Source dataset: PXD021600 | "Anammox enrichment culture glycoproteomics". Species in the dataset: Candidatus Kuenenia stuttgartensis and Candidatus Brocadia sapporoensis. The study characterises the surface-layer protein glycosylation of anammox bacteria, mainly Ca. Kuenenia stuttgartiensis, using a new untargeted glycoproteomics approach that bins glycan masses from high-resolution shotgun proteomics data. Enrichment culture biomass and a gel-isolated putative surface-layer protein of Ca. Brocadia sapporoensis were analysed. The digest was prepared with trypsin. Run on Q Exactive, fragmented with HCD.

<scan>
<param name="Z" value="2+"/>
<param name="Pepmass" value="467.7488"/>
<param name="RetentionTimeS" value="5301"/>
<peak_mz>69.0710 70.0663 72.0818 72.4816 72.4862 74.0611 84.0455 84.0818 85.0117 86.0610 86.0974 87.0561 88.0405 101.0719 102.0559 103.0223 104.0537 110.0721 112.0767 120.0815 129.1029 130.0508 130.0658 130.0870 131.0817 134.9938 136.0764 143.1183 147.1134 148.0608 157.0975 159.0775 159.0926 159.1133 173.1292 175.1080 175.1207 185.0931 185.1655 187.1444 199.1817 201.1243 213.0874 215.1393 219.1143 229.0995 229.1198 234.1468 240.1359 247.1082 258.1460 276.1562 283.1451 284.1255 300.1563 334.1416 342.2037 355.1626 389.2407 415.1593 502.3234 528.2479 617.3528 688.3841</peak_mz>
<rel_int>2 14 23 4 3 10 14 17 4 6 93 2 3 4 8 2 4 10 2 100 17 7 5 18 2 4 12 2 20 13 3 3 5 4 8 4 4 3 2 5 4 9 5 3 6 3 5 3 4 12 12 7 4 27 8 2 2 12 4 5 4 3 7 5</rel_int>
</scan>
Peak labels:
y1 +K: 147.1134
y2 +E: 276.1562
y3 +I: 389.2407
y4 +L: 502.3234
y5 +D: 617.3528
y6 +A: 688.3841
b2 +(fo)-AF: 247.1082
y1-H2O: 129.1029
y1-NH3: 130.0870
y2-H2O: 258.1460
b2-H2O: 229.0995
b4-H2O: 415.1593
b5-H2O: 528.2479
a2: 219.1143
int(DL-CO): 201.1243
int(DL): 229.1198
int(ADL): 300.1563
int(FAD): 334.1416
int(DLI): 342.2037
E-H2O immonium: 84.0455
K-NH3 immonium: 84.0818
L/I immonium: 86.0974
D immonium: 88.0405
E immonium: 102.0559
F immonium: 120.0815
Likeliest peptide: (fo)-AFADLIEK (more likely than not)
Measured neutral mass: 933.483 Da